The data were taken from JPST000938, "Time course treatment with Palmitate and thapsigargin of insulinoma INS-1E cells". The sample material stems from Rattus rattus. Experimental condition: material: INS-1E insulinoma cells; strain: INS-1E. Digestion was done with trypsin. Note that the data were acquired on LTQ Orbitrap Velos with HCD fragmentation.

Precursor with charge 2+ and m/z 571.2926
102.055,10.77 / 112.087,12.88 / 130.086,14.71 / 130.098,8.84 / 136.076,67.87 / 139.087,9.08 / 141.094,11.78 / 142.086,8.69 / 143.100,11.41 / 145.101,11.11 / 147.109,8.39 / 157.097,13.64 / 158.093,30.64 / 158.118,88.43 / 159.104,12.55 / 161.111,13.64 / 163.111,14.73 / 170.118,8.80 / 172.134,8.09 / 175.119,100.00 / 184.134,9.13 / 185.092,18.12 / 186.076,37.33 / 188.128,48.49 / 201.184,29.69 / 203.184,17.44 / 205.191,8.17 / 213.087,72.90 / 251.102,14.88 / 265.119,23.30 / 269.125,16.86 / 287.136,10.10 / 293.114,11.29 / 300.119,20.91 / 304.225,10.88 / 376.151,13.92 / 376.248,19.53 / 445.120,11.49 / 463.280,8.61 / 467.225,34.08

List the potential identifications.
[+304.2054]-ASPDYER
How sure: 0.99

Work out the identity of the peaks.
y1+ +R: 175.119
y3+ +YE: 467.225
b1+ +[+304.2054]-A: 376.248
b2+ +S: 463.280
y1-NH3+: 158.093
y2-NH3+: 287.136
int. SPD: 300.119
int. PDY: 376.151
imm. E: 102.055
imm. R-NH3: 112.087
imm. Y: 136.076

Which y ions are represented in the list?
y1 and y3.

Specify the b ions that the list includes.
b1 and b2.

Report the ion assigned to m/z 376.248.
What appears at m/z 376.248 is b1+, namely the first residue (A), charge 1+.